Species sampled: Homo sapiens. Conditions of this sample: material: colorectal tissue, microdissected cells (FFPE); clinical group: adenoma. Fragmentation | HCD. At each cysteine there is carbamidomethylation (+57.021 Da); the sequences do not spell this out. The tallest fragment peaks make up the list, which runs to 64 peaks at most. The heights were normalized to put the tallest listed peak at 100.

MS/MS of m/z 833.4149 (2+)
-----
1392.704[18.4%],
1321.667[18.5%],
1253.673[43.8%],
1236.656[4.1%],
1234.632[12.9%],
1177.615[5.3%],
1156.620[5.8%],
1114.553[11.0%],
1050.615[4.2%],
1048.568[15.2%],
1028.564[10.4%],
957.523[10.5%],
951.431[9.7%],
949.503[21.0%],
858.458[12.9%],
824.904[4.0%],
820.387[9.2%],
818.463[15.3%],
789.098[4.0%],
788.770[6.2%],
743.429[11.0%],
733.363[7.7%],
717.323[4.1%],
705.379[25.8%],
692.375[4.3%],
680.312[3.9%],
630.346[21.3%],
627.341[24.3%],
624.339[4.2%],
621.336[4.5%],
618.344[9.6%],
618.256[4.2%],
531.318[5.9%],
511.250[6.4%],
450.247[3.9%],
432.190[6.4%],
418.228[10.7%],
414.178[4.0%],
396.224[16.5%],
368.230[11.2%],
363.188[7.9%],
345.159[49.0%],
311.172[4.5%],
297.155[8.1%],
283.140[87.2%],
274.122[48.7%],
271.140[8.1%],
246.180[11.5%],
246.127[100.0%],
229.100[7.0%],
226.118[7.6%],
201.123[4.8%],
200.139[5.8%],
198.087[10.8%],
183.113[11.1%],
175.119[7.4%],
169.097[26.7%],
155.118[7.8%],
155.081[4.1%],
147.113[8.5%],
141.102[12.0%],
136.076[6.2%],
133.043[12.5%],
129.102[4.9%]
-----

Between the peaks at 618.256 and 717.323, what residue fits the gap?
The residue matching the gap of 99.067 is valine (V), residue mass 99.068.

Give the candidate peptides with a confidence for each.
CLASGEVMISSLGDVK [99%]

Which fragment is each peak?
y1-H2O (129.102), a1 (133.043), y1 (147.113), internal IS-H2O (183.113), internal IS (201.123), a2 (246.127), y2 (246.180), b2 (274.122), b3 (345.159), b4-H2O (414.178), y4 (418.228), b4 (432.190), y5 (531.318), b6 (618.256), y6 (618.344), y7 (705.379), b7 (717.323), y8 (818.463), precursor-NH3++ (824.904), y9 (949.503), y10 (1048.568), y11 (1177.615), y12 (1234.632), y13 (1321.667), y14 (1392.704)

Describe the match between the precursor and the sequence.
Compared with the calculated m/z (833.4129), the error amounts to +2.3 ppm.